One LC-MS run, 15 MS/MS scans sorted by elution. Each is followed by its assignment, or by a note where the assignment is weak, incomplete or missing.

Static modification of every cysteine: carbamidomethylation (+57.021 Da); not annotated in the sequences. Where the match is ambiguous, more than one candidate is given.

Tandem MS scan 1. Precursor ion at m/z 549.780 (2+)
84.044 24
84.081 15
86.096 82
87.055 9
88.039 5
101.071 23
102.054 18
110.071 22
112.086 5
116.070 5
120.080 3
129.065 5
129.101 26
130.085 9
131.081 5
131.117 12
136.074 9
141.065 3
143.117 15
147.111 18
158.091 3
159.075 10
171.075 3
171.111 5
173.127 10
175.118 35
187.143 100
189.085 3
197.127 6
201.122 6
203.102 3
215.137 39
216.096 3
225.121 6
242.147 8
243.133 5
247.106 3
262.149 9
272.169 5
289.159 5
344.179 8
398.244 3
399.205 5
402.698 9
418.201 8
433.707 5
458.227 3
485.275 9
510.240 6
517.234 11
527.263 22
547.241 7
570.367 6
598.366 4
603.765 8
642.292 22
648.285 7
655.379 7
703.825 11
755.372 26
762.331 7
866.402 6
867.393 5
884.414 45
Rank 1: TLELN(+0.98)QHSR (very strong)
What each peak is:
a2 187.143
imm(L/I) 86.096
y7 884.414
b2 215.137
y1 175.118
y6 755.372
imm(E-H2O) 84.044
imm(Q) 101.071
imm(H) 110.071
y4 527.263
y5 642.292
imm(E) 102.054
y2 262.149
b3 344.179
internal LE-H2O 225.121
y7-H2O 866.402
b2-H2O 197.127
y4-NH3 510.240
imm(R-NH3) 112.086
y3 399.205
y7-H2O 2+ 433.707
internal LE 243.133
y7-NH3 867.393
y1-NH3 158.091

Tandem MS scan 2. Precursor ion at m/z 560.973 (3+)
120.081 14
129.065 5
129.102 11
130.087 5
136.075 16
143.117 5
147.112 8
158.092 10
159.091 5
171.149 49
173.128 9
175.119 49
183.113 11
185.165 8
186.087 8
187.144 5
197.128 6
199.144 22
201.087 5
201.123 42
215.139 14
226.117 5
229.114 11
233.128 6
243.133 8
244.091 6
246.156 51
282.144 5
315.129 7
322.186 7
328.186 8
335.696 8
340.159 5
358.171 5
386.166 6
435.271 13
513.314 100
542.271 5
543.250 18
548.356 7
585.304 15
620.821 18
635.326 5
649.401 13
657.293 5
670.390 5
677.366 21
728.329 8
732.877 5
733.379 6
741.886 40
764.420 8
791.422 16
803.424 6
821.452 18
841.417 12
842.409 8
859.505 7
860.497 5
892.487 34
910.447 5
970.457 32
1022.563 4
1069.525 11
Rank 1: no peptide assigned

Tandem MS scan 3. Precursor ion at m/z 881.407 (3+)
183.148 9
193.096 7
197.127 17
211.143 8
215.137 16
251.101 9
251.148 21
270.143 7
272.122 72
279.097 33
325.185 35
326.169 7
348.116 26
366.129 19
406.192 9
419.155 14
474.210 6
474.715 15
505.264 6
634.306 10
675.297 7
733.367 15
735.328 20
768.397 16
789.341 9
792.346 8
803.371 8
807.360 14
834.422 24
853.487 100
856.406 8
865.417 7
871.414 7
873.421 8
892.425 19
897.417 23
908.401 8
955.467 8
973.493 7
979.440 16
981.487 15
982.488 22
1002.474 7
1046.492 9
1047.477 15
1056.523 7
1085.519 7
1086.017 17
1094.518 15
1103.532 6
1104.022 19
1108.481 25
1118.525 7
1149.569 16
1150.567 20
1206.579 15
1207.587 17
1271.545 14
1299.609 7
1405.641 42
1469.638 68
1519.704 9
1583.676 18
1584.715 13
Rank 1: AAEIGYEDPINPTYEATNAM(+15.99)YHR (strong)
What each peak is:
b3 272.122
y12 1469.638
y12-CH4SO 1405.641
internal PIN 325.185
y9 1108.481
y15 2+ 897.417
y12 2+ 735.328
y13 1583.676
y8 979.440
y10 1271.545
y6 807.360
y13 2+ 792.346
y7 908.401
internal DPI 326.169
y15-CH4SO 2+ 865.417

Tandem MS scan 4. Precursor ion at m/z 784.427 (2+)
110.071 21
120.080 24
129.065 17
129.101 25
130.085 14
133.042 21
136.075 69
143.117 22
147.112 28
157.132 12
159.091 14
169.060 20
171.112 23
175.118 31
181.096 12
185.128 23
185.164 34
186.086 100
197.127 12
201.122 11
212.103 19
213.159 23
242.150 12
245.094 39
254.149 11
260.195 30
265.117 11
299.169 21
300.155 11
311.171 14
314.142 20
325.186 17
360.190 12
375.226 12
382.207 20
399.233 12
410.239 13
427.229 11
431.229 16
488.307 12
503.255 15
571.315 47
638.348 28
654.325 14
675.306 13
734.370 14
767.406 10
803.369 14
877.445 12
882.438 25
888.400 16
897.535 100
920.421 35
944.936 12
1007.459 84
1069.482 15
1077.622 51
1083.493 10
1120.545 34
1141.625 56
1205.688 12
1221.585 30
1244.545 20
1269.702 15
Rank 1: GQIGAPM(+15.99)PGK(+27.99)VIDIK (strong)
What each peak is:
b2 186.086
y8 897.535
y10 1141.625
y10-CH4SO 1077.622
y10 2+ 571.315
y2 260.195
y1 147.112
internal PGK(+27.99)VID 638.348
y1-H2O 129.101
b3 299.169
b2-NH3 169.060
internal PGK(+27.99) 311.171
y1-NH3 130.085
internal PM(+15.99)PGK(+27.99)V 654.325
internal PGK(+27.99)V 410.239
a5 399.233
y12-CH4SO 1205.688
y3 375.226
y4 488.307
internal IGA 242.150
b5 427.229

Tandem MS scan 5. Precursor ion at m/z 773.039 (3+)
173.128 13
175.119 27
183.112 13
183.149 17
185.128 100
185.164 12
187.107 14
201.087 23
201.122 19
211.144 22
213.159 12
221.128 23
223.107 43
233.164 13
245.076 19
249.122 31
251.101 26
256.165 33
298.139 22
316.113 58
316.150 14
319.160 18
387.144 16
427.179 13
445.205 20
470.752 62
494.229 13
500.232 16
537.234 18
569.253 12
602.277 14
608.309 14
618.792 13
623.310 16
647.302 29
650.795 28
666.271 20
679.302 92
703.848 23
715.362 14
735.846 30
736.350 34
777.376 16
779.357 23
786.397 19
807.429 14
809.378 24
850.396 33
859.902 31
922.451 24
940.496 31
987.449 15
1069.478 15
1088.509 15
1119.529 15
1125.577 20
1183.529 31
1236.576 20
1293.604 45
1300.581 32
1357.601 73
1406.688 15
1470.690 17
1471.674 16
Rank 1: LAAEDVTFIGPDTHAIQ(+0.98)AM(+15.99)GDK (very strong)
What each peak is:
b2 185.128
y13 2+ 679.302
y13 1357.601
internal AED 316.113
y13-CH4SO 1293.604
y14 2+ isotope 736.350
y8 850.396
b3 256.165
y12 1300.581
y16 2+ 859.902
y14 2+ 735.846
y13-CH4SO 2+ 647.302
y12 2+ 650.795
y15 2+ 809.378
y7 779.357
y14-CH4SO 2+ 703.848
internal DVT-H2O 298.139
y12-CH4SO 1236.576
y6 666.271
y8-CH4SO 786.397
y5 537.234
y3 319.160
y14 1470.690
y15-CH4SO 2+ 777.376
b5 500.232
y10 1088.509
y14-CH4SO 1406.688
y9 987.449
y7-CH4SO 715.362
y6-CH4SO 602.277
internal DVT 316.150
y9 2+ 494.229
y12-CH4SO 2+ 618.792

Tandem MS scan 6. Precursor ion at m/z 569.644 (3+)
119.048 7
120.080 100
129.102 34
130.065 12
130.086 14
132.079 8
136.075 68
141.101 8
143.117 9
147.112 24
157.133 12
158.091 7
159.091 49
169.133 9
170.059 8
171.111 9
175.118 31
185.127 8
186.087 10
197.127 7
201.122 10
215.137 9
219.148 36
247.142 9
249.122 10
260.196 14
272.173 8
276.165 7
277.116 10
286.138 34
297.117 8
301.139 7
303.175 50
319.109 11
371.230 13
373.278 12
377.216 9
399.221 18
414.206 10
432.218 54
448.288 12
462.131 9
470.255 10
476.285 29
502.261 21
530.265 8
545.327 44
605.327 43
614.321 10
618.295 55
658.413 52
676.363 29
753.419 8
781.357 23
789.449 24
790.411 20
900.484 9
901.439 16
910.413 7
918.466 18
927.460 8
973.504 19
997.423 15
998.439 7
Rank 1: K(+14.02)AYVEANQMLGDLIK (strong)
What each peak is:
imm(Y) 136.075
y6 658.413
y5 545.327
b5 605.327
y1-H2O 129.102
internal LGD 286.138
b6 676.363
b4 476.285
y1 147.112
y7 789.449
b7 790.411
b8 918.466
internal LGDL 399.221
b8-NH3 901.439
y1-NH3 130.086
y2 260.196
y3 373.278
a4 448.288
b3 377.216
y8-NH3 900.484
b2-NH3 197.127

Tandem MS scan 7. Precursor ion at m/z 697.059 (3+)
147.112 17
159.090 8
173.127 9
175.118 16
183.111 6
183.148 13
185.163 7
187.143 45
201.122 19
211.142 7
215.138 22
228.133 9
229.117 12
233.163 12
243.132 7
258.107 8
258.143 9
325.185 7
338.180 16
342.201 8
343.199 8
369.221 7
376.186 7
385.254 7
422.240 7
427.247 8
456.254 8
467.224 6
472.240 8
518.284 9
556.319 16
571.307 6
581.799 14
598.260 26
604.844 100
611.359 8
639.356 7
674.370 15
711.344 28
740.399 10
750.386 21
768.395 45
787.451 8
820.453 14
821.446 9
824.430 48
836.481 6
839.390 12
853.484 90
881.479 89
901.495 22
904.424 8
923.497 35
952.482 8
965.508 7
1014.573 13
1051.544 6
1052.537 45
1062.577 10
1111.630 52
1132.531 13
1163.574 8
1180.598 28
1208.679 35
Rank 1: IEGRPGASLPPLNLK(+27.99)ELEK (strong)
What each peak is:
y10 2+ 604.844
a9 853.484
b9 881.479
y9 1111.630
b8 768.395
y10 1208.679
y7 901.495
a2 215.138
b8-H2O 750.386
internal SL 201.122
y1 147.112
y9 2+ 556.319
y5 674.370
y8 1014.573
internal LP-CO 183.148
a8 740.399
internal LN 228.133
y2-H2O 258.143
y4 518.284
internal SL-CO 173.127
y6 787.451
b4 456.254
internal PLN 325.185
internal LP 211.142
internal PPLN 422.240
b8-NH3 2+ 376.186
b2 243.132
internal SL-H2O 183.111

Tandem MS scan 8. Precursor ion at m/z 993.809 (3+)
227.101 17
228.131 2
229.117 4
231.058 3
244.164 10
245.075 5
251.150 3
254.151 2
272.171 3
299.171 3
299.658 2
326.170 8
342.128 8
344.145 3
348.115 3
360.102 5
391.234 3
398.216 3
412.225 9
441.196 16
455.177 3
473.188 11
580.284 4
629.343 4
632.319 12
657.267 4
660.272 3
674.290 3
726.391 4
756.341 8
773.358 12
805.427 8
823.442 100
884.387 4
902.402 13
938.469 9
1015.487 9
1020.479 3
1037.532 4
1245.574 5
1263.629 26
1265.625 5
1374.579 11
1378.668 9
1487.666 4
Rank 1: IGQM(+15.99)NNVELDDELLDPEVDPPHTFPK isolated at M+1 (very strong)
What each peak is:
y7 823.442
y11 1263.629
internal PE 227.101
internal DPEV 441.196
b8 902.402
b7 773.358
y11 2+ 632.319
b12 1374.579
internal ELDD 473.188
y2 244.164
y7 2+ 412.225
y8 938.469
y12 1378.668
b9 1015.487
y7-H2O 805.427
internal LDP 326.170
internal DPE 342.128
b7-NH3 756.341
internal DDE 360.102
internal DE 245.075
internal PPHTF 580.284
y9 1037.532
b8-H2O 884.387
b13 1487.666
y6 726.391
y5 629.343
internal VE 229.117
b6-NH3 657.267
b6 674.290
internal LDD 344.145
y3 391.234
internal DD 231.058
b3 299.171

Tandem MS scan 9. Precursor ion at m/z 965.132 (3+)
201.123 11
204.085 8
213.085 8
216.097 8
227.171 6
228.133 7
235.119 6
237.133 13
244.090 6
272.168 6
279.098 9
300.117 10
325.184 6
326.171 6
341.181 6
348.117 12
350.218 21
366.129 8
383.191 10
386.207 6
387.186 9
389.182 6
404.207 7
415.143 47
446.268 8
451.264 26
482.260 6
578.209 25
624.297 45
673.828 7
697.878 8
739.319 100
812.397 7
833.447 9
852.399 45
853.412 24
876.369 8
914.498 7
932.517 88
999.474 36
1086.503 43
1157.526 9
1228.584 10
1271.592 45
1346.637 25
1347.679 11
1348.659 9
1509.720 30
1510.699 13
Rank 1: VHLTPVEGVPDSDYINASFIN(+0.98)GYQEK (very strong)
What each peak is:
y6 739.319
b9 932.517
internal PDSD 415.143
y7 852.399
y11 1271.592
y5 624.297
y9 1086.503
y8 999.474
b14 1509.720
b4 451.264
b13 1346.637
internal PDSDY 578.209
b3 350.218
b2 237.133
internal SDY-H2O 348.117
internal PDS 300.117
internal PVEG 383.191
internal DY 279.098
y3-NH3 387.186
y10 1157.526
b8 833.447
internal SDY 366.129
internal PD 213.085
b9-H2O 914.498
b13 2+ 673.828
internal IN 228.133
y3 404.207
internal PVEGV 482.260
internal PVE 326.171
y3-H2O 386.207

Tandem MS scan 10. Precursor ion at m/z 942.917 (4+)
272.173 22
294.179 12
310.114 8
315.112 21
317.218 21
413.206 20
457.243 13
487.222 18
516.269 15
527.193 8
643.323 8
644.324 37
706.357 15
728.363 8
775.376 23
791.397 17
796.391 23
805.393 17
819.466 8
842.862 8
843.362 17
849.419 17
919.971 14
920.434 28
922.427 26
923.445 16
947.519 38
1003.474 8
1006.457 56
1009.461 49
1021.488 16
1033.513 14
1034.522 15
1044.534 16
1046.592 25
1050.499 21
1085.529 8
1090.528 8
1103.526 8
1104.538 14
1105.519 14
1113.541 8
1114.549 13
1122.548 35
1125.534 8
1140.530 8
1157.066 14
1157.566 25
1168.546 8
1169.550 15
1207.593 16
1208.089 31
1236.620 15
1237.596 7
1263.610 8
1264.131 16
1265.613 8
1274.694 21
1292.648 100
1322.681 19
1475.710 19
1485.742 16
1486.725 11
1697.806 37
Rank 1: GFSKEELETCM(+15.99)VN(+0.98)QSPGCPDYSILSFMGAFHGR (weak) or GFSKEELETCM(+15.99)VNQSPGCPDYSILSFMGAFHGR isolated at M+1 (very weak) or GFSKEELETCM(+15.99)VNQ(+0.98)SPGCPDYSILSFMGAFHGR (very weak)
The extra dalton could be deamidation or an isotope peak.
What each peak is (best match):
y18 2+ 1006.457
y9 1009.461
y15 1697.806
y6 644.324
y10 1122.548
b8 920.434
y8 922.427
y7 775.376
internal PGC 315.112
y12 1322.681
b7 791.397
y15 2+ 849.419
y13 1485.742
b9 1021.488
y4 516.269
y10-NH3 1105.519
y10-H2O 1104.538
b9-H2O 1003.474
internal PGCPD 527.193

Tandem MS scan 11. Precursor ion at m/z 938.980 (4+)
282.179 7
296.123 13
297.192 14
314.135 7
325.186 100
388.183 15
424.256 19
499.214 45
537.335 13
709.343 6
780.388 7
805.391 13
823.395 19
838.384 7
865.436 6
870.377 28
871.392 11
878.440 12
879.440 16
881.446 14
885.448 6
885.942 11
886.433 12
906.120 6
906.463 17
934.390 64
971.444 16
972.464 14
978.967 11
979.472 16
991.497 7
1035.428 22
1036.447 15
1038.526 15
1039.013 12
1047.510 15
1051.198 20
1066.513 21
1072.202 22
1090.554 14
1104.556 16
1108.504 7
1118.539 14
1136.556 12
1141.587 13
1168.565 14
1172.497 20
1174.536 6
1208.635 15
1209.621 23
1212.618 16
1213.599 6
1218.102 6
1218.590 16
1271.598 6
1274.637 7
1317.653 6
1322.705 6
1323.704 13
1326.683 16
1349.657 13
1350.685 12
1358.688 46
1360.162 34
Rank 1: VIPNLPSEGQPALVEIHSLETLLQHTPEQEEM(+15.99)R isolated at M+2 (moderate) or VIPNLPSEGQ(+0.98)PALVEIHSLETLLQHTPEQEEM(+15.99)R isolated at M+1 (very weak)
The extra dalton could be deamidation or an isotope peak.
What each peak is (best match):
internal IPN 325.186
y7 934.390
y23 2+ 1358.688
internal PSEGQ 499.214
y8 1035.428
y28 3+ 1072.202
y9 1172.497
b4 424.256
y16 2+ isotope 979.472
y8-CH4SO 971.444
y23-CH4SO 2+ 1326.683
y17 2+ 1047.510
y19 2+ 1168.565
b5 537.335
internal PSE-H2O 296.123
y13-H2O 2+ 805.391
y23-H2O 2+ 1349.657
y19-CH4SO 2+ 1136.556
y16 2+ 978.967
y9-CH4SO 1108.504
internal PAL 282.179
y21 2+ 1274.637
internal PSE 314.135
y20 2+ 1218.102
y23 3+ 906.120

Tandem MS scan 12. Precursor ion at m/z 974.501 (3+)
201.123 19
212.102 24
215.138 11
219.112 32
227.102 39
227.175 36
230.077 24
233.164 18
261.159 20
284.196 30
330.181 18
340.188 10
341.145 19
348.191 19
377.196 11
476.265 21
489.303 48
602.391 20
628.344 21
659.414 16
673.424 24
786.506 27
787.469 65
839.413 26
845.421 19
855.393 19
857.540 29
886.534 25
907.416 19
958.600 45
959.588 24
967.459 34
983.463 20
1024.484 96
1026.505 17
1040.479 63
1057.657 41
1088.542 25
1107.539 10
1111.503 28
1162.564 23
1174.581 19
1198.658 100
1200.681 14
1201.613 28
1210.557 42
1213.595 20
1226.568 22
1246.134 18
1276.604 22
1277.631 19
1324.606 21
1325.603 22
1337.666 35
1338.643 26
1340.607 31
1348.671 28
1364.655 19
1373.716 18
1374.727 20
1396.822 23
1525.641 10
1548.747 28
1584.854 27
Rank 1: LLGFGSALLDNVDPNPENFVGAGIIQTK with a sodium ion in place of a proton (+21.982 Da); the site is not settled (weak)
What each peak is:
y8 787.469
y4 489.303
b2 227.175
b13 1337.666
b3 284.196
b15 1548.747
y15 1584.854
y9 886.534
b7-H2O 628.344
y5 602.391
y13 isotope 1374.727
internal NPE 341.145
y13 1373.716
y24 2+ 1246.134
y6 659.414
b12 1200.681

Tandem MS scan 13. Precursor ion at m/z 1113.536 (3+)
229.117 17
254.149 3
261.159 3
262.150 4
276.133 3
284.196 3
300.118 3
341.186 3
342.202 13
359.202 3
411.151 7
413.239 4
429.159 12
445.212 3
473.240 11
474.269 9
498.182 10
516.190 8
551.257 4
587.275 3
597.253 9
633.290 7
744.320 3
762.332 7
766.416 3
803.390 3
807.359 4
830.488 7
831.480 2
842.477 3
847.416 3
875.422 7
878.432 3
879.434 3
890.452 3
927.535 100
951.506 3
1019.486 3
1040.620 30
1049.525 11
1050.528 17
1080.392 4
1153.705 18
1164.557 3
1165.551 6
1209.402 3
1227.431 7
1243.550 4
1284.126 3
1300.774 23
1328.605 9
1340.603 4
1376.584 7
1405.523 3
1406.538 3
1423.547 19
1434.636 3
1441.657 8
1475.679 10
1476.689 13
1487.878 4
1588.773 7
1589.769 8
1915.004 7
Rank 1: QTSSSEESDEM(+15.99)PVPDSESVFIIPGSVLLWR isolated at M+1 (strong)
What each peak is:
y8 927.535
y9 1040.620
y11 1300.774
b13 1423.547
y10 1153.705
internal PDSE 429.159
internal PDSES 516.190
y7 830.488
y17 1915.004
b11 1227.431
b10 1080.392
b13-H2O isotope 1406.538
internal FI 261.159
b13-H2O 1405.523
b3-NH3 300.118

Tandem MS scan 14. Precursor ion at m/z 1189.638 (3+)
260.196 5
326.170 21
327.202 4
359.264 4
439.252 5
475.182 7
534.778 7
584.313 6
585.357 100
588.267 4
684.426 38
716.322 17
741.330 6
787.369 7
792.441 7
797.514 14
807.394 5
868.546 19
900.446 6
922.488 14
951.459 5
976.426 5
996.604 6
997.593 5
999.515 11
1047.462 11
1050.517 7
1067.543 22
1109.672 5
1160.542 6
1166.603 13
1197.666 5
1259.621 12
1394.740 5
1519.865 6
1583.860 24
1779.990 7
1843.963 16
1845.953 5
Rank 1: FLGPDNNPLVVLNLSEPYPTM(+15.99)ELQAIVPEVLK isolated at M+1 (moderate) or FLGPDNNPLVVLN(+0.98)LSEPYPTM(+15.99)ELQAIVPEVLK (very weak)
The extra dalton could be deamidation or an isotope peak.
What each peak is (best match):
y5 585.357
y6 684.426
y14 1583.860
b10 1067.543
internal VPE 326.170
y8 868.546
internal PTM(+15.99)ELQ 716.322
y16 1843.963
y7 797.514
y16 2+ 922.488
b11 1166.603
y14 2+ 792.441
y16-CH4SO 1779.990
b10-NH3 1050.517
internal PTM(+15.99)E 475.182
y9 996.604
b7-NH3 741.330
y14-CH4SO 1519.865
internal IVPE 439.252
y2 260.196
b9-NH3 951.459
y10 1109.672
internal PTM(+15.99)EL 588.267
internal VLN 327.202
y3 359.264

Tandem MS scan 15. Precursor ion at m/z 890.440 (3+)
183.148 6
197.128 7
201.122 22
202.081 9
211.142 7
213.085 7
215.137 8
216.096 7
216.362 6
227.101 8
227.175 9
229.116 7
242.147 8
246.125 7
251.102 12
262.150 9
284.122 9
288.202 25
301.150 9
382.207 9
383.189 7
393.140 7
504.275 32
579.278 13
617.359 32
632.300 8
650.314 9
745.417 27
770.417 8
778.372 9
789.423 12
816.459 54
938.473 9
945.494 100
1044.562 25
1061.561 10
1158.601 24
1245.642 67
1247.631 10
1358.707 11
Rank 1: YSSQLAQMQCLISNVEAQLSEIR isolated at M+1 (strong)
What each peak is:
y8 945.494
y11 1245.642
y7 816.459
y5 617.359
y4 504.275
y6 745.417
y9 1044.562
y2 288.202
y10 1158.601
internal IS 201.122
b5 579.278
b2 251.102
y12 1358.707
internal LI 227.175
b7 778.372
b6 650.314
internal SNV 301.150
internal SN 202.081
b6-H2O 632.300
internal QL 242.147
internal SQ 216.096
internal VE 229.116

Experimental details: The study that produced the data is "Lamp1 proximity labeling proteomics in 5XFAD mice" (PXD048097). Organism: Mus musculus. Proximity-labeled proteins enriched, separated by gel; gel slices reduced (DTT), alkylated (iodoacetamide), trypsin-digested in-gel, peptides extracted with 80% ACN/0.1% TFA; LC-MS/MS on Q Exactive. Recorded for this sample: treatment: proximity labeling with Lamp1 bait. Proteins were cut into peptides with trypsin. Fragmentation by HCD; spectra measured on Q Exactive.